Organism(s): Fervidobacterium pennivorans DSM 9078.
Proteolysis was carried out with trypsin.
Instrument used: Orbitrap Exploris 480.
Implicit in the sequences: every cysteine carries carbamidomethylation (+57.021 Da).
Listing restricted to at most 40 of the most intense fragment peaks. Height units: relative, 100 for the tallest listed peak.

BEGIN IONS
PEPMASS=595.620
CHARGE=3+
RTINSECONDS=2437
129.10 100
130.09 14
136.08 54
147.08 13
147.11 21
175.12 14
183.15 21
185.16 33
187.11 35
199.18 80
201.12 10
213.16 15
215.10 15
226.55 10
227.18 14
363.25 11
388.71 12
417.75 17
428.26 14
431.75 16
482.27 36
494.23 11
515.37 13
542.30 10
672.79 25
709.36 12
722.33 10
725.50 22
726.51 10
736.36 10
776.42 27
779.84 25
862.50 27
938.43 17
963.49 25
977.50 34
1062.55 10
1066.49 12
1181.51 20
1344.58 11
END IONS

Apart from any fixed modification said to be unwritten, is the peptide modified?
The answer is no.

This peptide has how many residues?
Number of residues: 14.

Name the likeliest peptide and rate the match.
* LIDVYDQNDNRYEK | very high

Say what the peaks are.
  129.10 y1-H2O
  130.09 y1-NH3
  136.08 imm Y
  147.11 y1
  199.18 a2
  227.18 b2
  672.79 y10^2
  709.36 y5
  722.33 y11^2
  779.84 y12^2
  938.43 y7
  1066.49 y8
  1181.51 y9
  1344.58 y10